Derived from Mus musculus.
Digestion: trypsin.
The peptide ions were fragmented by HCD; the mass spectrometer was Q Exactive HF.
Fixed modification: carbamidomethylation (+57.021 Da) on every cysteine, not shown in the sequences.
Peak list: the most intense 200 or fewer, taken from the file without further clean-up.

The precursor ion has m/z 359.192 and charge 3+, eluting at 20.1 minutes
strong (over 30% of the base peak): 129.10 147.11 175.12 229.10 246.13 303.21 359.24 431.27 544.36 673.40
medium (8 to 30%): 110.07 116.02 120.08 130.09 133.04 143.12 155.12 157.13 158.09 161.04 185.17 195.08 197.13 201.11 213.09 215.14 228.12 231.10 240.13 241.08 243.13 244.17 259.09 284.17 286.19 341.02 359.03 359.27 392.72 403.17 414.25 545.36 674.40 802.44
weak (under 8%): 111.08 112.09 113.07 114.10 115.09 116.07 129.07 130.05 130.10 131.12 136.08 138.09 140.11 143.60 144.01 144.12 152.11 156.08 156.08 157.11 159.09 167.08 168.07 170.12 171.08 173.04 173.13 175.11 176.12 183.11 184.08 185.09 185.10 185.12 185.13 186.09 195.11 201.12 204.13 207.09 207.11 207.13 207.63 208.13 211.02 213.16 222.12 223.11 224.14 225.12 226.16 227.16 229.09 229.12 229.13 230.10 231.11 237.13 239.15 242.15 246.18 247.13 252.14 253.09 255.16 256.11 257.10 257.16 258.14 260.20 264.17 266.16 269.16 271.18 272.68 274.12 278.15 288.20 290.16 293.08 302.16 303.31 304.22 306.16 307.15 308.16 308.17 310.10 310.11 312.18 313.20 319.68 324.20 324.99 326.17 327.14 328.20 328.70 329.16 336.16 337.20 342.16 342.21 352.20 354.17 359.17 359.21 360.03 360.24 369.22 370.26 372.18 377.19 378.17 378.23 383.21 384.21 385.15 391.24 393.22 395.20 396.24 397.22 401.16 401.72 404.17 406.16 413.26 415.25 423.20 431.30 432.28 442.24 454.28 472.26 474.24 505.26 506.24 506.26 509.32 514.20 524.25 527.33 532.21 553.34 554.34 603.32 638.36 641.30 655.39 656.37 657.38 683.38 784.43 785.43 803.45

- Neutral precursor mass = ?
  (m/z − 1.00728) × 3 = 1074.554 Da.

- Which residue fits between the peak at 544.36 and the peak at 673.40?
  The observed gap, 129.04, agrees with the residue mass of glutamate (E), 129.04.

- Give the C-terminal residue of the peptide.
  R, arginine.

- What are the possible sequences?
  1. CLEELQKR - 0.99

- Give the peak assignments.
  y1+ at 175.12 | y2+ at 303.21 | y3+ at 431.27 | y4+ at 544.36 | y4++ at 272.68 | y5+ at 673.40 | y5++ at 337.20 | y6+ at 802.44 | y6++ at 401.72 | b2+ at 274.12 | b3+ at 403.17 | b4+ at 532.21 | y1-H2O+ at 157.11 | y1-NH3+ at 158.09 | y2-NH3+ at 286.19 | y2-NH3++ at 143.60 | y3-H2O+ at 413.26 | y3-NH3+ at 414.25 | y3-NH3++ at 207.63 | y4-NH3+ at 527.33 | y4-NH3++ at 264.17 | y5-H2O+ at 655.39 | y5-NH3+ at 656.37 | y5-H2O++ at 328.20 | y6-H2O+ at 784.43 | y6-H2O++ at 392.72 | b2-H2O+ at 256.11 | b3-H2O+ at 385.15 | b4-H2O+ at 514.20 | a1+ at 133.04 | a2+ at 246.13 | LE-CO internal at 215.14 | LE-H2O internal at 225.12 | EE-CO internal at 231.10 | EE-H2O internal at 241.08 | LQ internal at 242.15 | LE internal at 243.13 | QK internal at 257.16 | EE internal at 259.09 | LEE-H2O internal at 354.17 | LEE internal at 372.18 | immonium R-NH3 at 112.09 | y1+ iso1 at 176.12 | y3-NH3++ iso1 at 208.13 | a2+ iso1 at 247.13 | y2+ iso1 at 304.22 | y5-H2O++ iso1 at 328.70 | y6-H2O++ iso1 at 393.22 | b3+ iso1 at 404.17 | y3-NH3+ iso1 at 415.25 | y3+ iso1 at 432.28 | y4+ iso1 at 545.36 | y5+ iso1 at 674.40 | y6-H2O+ iso1 at 785.43 | y6+ iso1 at 803.45
Probable co-eluting peptide: HDGITVAVHK (3+, m/z 359.54): y1+ at 147.11 | b2+ at 253.09 | y2+ at 284.17 | b3+ at 310.11 | b4+ at 423.20 | y4+ at 454.28 | b5+ at 524.25 | y5+ at 553.34